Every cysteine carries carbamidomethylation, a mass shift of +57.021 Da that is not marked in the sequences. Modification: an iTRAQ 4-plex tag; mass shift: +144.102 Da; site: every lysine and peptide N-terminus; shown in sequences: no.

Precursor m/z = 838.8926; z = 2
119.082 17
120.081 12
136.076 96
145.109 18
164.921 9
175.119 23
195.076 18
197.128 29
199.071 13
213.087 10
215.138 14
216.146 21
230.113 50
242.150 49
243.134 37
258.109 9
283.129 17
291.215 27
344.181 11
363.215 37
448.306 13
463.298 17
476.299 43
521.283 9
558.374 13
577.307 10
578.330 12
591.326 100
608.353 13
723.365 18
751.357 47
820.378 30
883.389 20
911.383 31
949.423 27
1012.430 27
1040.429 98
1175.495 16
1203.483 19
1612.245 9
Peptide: AFLDCCEYITQL, secure
Elemental formula: C71[13C]3H113N16[15N]O23S2; Cleavages seen: 8 of 11; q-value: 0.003; Protein match: Complement C3 (C3, Q2UVX4); Location: 721-732; Species: Bos taurus; Observed mass: 1675.771 Da
Peak assignments: 120.081: imm(F); 136.076: imm(Y); 145.109: tag ion; 197.128: IT-H2O internal; 215.138: IT internal; 216.146: b1; 230.113: TQ internal; 242.150: y2-H2O; 243.134: y2-NH3; 344.181: y3-NH3; 363.215: b2; 448.306: a3; 476.299: b3; 591.326: b4; 723.365: a5; 751.357: b5; 883.389: a6; 911.383: b6; 1012.430: a7; 1040.429: b7; 1175.495: a8; 1203.483: b8

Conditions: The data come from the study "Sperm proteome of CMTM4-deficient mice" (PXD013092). The sample under study is from Mus musculus. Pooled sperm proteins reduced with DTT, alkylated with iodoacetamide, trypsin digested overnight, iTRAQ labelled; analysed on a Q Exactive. The sample: material: sperm; itraq mix: Cmtm4 knockout and wild type. Digestion protease: trypsin. The mass spectrometer used for acquisition was Q Exactive.